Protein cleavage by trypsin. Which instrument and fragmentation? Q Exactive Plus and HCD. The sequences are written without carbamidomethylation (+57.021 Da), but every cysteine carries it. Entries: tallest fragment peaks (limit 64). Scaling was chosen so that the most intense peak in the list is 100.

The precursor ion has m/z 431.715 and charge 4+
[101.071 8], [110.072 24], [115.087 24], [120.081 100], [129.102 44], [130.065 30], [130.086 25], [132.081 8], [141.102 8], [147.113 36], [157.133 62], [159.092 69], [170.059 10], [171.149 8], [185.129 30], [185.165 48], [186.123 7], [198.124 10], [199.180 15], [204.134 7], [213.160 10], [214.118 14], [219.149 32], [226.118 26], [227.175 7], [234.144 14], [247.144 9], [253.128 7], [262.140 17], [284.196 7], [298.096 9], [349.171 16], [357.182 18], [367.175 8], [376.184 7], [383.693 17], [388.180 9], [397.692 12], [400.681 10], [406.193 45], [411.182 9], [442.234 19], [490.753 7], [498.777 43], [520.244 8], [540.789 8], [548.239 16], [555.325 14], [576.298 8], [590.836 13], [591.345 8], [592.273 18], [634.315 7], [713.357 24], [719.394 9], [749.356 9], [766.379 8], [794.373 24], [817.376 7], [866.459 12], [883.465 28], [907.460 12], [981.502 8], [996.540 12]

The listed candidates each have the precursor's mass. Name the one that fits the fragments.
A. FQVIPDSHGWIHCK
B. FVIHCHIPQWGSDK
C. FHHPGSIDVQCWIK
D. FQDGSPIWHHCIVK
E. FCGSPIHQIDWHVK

The peptide is FVIHCHIPQWGSDK (B). Matching the b and y ions to the spectrum gives 1 for A, 10 for B, 1 for C, 1 for D and 1 for E.

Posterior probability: 99%
Interpreted peaks:
imm F: 120.081
imm W: 159.092
y4+: 406.193
y1-H2O+: 129.102
y1+: 147.113
a2+: 219.149
y1-NH3+: 130.086
b6+: 794.373
imm H: 110.072
y5+: 592.273
y2+: 262.140
y3+: 349.171
int(IHCH): 548.239
b7+: 907.460
b6++: 397.692
y7-NH3++: 400.681
b2+: 247.144
y4-H2O+: 388.180
int(IHC): 411.182
a6+: 766.379
imm Q: 101.071
y7+: 817.376
Probably co-isolated: LAILGIHNEVSK/3 at m/z 431.92, with b2+ 185.129, y2+ 234.144, y5+ 576.298, y6+ 713.357, y8+ 883.465, y9+ 996.540